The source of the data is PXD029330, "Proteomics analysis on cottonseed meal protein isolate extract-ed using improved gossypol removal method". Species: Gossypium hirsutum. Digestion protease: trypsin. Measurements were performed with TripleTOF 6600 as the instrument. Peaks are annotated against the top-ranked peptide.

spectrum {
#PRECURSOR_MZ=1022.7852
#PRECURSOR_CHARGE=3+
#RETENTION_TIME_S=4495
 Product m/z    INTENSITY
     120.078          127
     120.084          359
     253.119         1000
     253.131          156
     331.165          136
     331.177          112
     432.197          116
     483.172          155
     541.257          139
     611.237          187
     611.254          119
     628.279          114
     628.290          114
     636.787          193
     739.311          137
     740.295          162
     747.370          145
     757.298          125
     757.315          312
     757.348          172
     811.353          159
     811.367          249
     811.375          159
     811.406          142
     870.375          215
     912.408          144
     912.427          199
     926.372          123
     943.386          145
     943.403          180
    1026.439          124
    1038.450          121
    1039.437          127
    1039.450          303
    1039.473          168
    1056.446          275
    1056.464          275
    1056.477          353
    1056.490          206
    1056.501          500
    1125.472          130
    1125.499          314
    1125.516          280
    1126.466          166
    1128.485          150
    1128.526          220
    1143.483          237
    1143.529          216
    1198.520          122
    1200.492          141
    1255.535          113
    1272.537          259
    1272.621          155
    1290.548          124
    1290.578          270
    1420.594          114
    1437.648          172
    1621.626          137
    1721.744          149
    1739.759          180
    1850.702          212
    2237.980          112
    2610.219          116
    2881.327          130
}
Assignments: 253.119 -> y2 +SF, 811.367 -> y8, 912.408 -> y9 +T, 1026.439 -> y10 +N, 1198.520 -> y12 +AT, 628.279 -> b7, 757.315 -> b8 +E, 943.386 -> b9 +W, 1056.477 -> b10 +I, 1143.529 -> b11 +S, 1290.578 -> b12 +F, 1437.648 -> b13 +F, 1739.759 -> b16 +TNS, 747.370 -> y8-CH4SO, 611.237 -> b7-NH3, 739.311 -> b8-H2O, 740.295 -> b8-NH3, 926.372 -> b9-NH3, 1038.450 -> b10-H2O, 1039.450 -> b10-NH3, 1125.499 -> b11-H2O, 1126.466 -> b11-NH3, 1420.594 -> b13-NH3, 1721.744 -> b16-H2O, 2237.980 -> b21-H2O, 120.078 -> imm(F)
Rank 1: QAGNEGAEWISFFTNSEATNTPM(+15.99)AGSVSF, probability 0.90
Molecular formula: C133H192N34O48S
Monoisotopic mass: 3065.3349 Da
Precursor mass error: -0.4 ppm
Matched intensity: 45%
Observed mass: 3065.334 Da
Termini: one end was not made by the enzyme